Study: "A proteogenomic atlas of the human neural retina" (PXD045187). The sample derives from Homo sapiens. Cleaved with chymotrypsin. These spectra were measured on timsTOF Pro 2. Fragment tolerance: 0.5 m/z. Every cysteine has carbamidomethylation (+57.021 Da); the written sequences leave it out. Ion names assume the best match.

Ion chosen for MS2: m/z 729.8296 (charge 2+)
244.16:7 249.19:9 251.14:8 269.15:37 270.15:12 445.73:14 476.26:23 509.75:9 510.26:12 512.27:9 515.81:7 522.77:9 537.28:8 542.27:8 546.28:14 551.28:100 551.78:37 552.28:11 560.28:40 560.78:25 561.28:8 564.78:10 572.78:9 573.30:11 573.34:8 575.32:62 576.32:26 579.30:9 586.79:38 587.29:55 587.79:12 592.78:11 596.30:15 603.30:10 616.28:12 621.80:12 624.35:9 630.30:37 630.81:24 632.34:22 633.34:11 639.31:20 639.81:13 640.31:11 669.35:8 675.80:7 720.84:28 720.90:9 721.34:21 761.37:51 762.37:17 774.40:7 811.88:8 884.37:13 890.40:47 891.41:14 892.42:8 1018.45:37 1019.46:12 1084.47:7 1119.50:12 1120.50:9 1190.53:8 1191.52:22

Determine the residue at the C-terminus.
Y, tyrosine.

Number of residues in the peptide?
Residue count: 13.

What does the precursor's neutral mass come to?
The neutral mass is 1457.645 Da, from (m/z − 1.00728) × 2.

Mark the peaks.
269.15 [y2 +SY]; 884.37 [y8]; 1084.47 [y10 +TV]; 244.16 [b2 +RS]; 476.26 [b4 +MT]; 575.32 [b5 +V]; 632.34 [b6 +G]; 761.37 [b7 +E]; 890.40 [b8 +E]; 445.73 [b8++]; 1018.45 [b9 +Q]; 509.75 [b9++]; 1119.50 [b10 +T]; 560.28 [b10++]; 1190.53 [b11 +A]; 639.31 [b12++ +S]; 251.14 [y2-H2O]; 551.28 [y5-H2O or b10-H2O++]; 720.84 [precursor-H2O++]; 576.32 [b5 iso1]; 633.34 [b6 iso1]; 762.37 [b7 iso1]; 891.41 [b8 iso1]; 1019.46 [b9 iso1]; 1120.50 [b10 iso1]

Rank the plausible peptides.
RSMTVGEEQTASY (99%)

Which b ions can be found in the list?
b2, b4, b5, b6, b7, b8, b9, b10, b11 and b12.

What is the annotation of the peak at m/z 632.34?
m/z 632.34 represents b6, namely the first 6 residues (RSMTVG), charge 1+.

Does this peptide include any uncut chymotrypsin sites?
No missed cleavages.

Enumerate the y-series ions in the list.
y2, y8 and y10.